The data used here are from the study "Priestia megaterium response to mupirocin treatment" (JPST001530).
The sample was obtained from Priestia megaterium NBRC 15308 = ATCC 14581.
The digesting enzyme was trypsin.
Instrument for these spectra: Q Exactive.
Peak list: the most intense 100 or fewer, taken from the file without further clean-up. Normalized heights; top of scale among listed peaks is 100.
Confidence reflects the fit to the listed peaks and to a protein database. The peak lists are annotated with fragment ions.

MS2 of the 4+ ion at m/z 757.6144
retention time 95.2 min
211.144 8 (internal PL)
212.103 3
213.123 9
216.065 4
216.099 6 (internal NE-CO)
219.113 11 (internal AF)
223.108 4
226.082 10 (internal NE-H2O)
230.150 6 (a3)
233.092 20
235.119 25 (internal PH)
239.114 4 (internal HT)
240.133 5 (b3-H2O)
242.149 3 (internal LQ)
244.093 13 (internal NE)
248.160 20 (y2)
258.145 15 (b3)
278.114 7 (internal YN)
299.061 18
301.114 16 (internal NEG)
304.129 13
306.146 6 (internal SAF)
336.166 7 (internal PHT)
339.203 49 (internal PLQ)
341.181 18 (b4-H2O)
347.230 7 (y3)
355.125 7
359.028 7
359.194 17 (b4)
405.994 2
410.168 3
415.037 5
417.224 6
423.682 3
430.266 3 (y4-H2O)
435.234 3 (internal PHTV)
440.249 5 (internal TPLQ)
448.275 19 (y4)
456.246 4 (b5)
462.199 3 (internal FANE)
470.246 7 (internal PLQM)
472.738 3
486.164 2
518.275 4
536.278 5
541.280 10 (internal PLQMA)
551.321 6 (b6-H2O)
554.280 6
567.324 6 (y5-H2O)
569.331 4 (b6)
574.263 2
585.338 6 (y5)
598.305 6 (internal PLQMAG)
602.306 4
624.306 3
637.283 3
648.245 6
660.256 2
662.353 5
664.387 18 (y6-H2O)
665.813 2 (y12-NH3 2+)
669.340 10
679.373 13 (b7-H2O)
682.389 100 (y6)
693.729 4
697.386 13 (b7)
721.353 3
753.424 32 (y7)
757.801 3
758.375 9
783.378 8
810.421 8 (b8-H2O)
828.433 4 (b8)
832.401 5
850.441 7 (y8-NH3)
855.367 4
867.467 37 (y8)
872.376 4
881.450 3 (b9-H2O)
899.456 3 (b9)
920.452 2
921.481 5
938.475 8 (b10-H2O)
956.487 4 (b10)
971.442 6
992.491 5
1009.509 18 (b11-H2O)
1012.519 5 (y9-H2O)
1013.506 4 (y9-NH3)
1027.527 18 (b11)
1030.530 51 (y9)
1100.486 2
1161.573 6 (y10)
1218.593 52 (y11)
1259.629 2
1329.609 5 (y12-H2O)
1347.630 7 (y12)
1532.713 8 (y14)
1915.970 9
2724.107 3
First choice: TGVTPLQMAGAYSAFANEGMYNAPHTVTK
Estimated probability: 99%
PTMs: none
Formula: C133H203N35O42S2
Error: +0.6 ppm
Explained intensity: 76%
Cleavages seen: 21 of 28
Observed mass: 3026.428 Da
Order not fixed by the main ion series: T1-V3, Y12-F15, A16-N17, T28-K29